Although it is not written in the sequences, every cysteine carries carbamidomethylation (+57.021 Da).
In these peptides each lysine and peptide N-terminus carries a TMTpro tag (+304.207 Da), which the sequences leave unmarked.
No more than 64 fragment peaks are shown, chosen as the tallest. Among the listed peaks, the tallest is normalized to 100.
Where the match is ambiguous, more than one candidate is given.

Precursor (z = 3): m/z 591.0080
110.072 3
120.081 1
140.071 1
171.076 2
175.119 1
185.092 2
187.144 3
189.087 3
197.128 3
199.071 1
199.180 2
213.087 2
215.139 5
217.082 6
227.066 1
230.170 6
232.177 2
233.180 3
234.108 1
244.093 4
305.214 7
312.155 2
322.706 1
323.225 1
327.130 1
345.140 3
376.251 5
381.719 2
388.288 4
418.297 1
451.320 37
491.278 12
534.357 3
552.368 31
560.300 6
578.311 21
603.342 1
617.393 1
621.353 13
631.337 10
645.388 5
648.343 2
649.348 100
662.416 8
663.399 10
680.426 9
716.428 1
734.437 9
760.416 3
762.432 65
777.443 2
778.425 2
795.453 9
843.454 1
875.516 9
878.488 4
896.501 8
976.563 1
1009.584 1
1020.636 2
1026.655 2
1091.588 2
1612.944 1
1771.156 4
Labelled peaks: y1 = 451.32, y2 = 552.37, y3 = 680.43, y4 = 795.45, y5 = 896.50, y6 = 1009.58, b1 = 376.25, b2 = 491.28, b3 = 578.31, b4 = 649.35, b5 = 762.43, b6 = 875.52, b7 = 976.56, b8 = 1091.59, y2-H2O = 534.36, y3-H2O = 662.42, y3-NH3 = 663.40, y4-H2O = 777.44, y4-NH3 = 778.43, y5-H2O = 878.49, b3-H2O = 560.30, b4-H2O = 631.34, a4 = 621.35, a5 = 734.44, internal-LT-CO = 187.14, internal-TD-CO = 189.09, internal-LT-H2O = 197.13, internal-TD-H2O = 199.07, internal-LT = 215.14, internal-TD = 217.08, internal-DQ = 244.09, internal-TDQ-H2O = 327.13, internal-TDQ = 345.14, tag ion = 305.21
Ranked matches:
  ADSAILTDQTK (0.99)
Chemical formula: C64[13C]14H133N15[15N]4O26; Calculated mass: 1770.0020 Da; Mass error: +0.1 ppm; Share of listed intensity explained: 87%; Source protein: Protein unc-45 homolog B (UNC45B, A0A9F2WF69); Protein positions: 636-646; Stretches of unproven order: none

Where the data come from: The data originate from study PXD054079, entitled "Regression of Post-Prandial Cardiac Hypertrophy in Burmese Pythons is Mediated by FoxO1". Sample organism: Python bivittatus. Sample conditions: material: heart ventricle tissue; mixed: pooled feeding timepoints (TMT multiplex). The digestion used trypsin. The experiment used Q Exactive HF-X as its mass spectrometer. Fragments with a clear isotope pattern were recalculated as singly charged ions.